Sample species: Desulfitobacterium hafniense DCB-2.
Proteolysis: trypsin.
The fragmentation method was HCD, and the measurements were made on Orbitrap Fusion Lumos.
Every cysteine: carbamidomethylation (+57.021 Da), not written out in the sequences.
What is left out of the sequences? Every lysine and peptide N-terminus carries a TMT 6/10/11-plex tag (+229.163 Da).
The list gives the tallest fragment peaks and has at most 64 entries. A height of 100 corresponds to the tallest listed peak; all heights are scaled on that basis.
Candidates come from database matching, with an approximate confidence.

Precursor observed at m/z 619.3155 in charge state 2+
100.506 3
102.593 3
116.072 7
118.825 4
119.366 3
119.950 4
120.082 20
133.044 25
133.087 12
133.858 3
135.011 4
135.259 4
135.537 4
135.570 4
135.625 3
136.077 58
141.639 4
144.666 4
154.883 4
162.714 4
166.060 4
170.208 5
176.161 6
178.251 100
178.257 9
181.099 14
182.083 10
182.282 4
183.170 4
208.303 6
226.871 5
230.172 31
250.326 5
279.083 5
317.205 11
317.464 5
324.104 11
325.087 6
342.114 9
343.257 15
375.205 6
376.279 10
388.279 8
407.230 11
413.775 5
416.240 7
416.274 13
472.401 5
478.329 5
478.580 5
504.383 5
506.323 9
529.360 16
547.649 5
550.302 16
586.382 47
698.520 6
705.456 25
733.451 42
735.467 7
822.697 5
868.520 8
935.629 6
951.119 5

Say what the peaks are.
182.083 [y1] | 342.114 [y2] | 317.205 [b1] | 416.274 [b2] | 529.360 [b3] | 586.382 [b4] | 733.451 [b5] | 324.104 [y2-H2O] | 388.279 [a2] | 705.456 [a5] | 120.082 [imm. F] | 133.044 [imm. C(cam)] | 136.077 [imm. Y] | 230.172 [tag ion]

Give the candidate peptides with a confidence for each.
* SVLGFYCY (prob. 99%)

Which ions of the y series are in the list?
y1 and y2.

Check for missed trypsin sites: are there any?
It has none.

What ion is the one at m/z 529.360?
m/z 529.360 represents b3, namely the first 3 residues (SVL), charge 1+.